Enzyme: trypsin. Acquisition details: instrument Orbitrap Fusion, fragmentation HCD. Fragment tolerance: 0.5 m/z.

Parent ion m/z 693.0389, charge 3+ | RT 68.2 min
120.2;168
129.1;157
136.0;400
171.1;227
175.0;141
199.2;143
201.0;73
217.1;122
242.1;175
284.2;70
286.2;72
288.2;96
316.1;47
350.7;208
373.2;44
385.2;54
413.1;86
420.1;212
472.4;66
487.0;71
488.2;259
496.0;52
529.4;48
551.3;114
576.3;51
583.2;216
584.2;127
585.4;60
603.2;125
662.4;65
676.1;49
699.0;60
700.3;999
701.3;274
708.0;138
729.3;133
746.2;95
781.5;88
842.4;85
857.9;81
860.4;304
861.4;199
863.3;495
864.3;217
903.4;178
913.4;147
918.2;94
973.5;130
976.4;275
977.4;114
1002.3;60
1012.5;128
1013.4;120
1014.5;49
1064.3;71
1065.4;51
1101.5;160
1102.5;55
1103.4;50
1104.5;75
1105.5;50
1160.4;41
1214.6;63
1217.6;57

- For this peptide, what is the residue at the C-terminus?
  Arginine [R].

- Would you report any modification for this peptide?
  The answer is no.

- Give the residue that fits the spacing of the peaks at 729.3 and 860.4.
  The observed gap, 131.1, agrees with the residue mass of methionine (M), 131.0.

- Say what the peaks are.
  immonium Y = 136.0 | a(2) = 171.1 | y(1) = 175.0 | b(2) = 199.2 | b(3) = 286.2 | y(2) = 288.2 | y(6)^2+ = 350.7 | y(4) = 488.2 | b(10)^2+ = 551.3 | y(5) = 603.2 | y(6) = 700.3 | y(6) isotope = 701.3 | b(7) = 729.3 | b(8)-H2O = 842.4 | b(8) = 860.4 | b(8) isotope = 861.4 | y(7) = 863.3 | y(7) isotope = 864.3 | b(9) = 973.5 | y(8) = 976.4 | y(8) isotope = 977.4 | b(10) = 1101.5 | b(10) isotope = 1102.5 | y(9) = 1104.5 | y(9) isotope = 1105.5 | b(11) = 1214.6 | y(10) = 1217.6

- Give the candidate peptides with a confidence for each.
  VVSKDSLMLQLYPDAELR (very high, 99%)